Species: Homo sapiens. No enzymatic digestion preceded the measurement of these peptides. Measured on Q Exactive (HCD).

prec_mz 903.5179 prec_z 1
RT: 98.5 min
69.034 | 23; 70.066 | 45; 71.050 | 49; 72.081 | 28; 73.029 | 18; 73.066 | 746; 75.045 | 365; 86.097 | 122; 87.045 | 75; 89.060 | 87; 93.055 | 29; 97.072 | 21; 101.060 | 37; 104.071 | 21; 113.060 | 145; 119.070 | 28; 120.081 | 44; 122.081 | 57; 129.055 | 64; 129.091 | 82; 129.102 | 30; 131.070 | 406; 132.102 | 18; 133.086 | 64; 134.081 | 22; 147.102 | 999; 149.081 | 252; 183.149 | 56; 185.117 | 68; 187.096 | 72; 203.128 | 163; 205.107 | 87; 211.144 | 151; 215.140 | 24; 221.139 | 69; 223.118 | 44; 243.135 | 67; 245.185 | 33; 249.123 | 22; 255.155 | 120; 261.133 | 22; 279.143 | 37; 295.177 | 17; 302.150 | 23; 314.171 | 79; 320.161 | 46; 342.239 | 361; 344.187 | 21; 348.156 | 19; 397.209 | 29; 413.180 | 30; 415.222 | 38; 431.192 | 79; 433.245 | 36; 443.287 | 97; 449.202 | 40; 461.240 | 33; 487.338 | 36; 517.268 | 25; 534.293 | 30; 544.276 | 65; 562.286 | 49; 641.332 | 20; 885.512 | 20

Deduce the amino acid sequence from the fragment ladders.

The neutral mass of the precursor (m/z 903.5179, 1+) is 902.511 Da.

y ions in order from the C-terminus, measured from water plus a proton (19.018):
y1 132.102: +113.084 = L/I
y2 245.185: +113.083 = L/I
y3 342.239: +97.054 = P
y4 443.287: +101.048 = T
Step from the last y ion to MH+: 460.23 = a gap, left open

Starting from a proton (1.007), the b series reads from the N-terminus:
b2 243.135: +242.128 = a gap that could be E + L/I, or K + N
b3 314.171: +71.036 = A
b4 461.240: +147.069 = F
b5 562.286: +101.046 = T
MH+ minus water minus the last b ion: 323.22 = a gap, left open

From these steps alone: <gap 242.128>AFTPLL. Read L as L or I.

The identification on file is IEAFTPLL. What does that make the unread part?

IE accounts for the 242.128 gap (calc. 242.127).
Total: 902.511 Da calculated, 902.511 Da from the precursor.

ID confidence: high
What each peak is: 70.066: imm(P) | 86.097: imm(L/I) | 120.081: imm(F) | 132.102: y1+ | 215.140: a2+ | 243.135: b2+ | 245.185: y2+ | 314.171: b3+ | 342.239: y3+ | 433.245: a4+ | 443.287: y4+ | 461.240: b4+ | 534.293: a5+ | 544.276: b5-H2O+ | 562.286: b5+ | 641.332: b6-H2O+ | 885.512: precursor-H2O+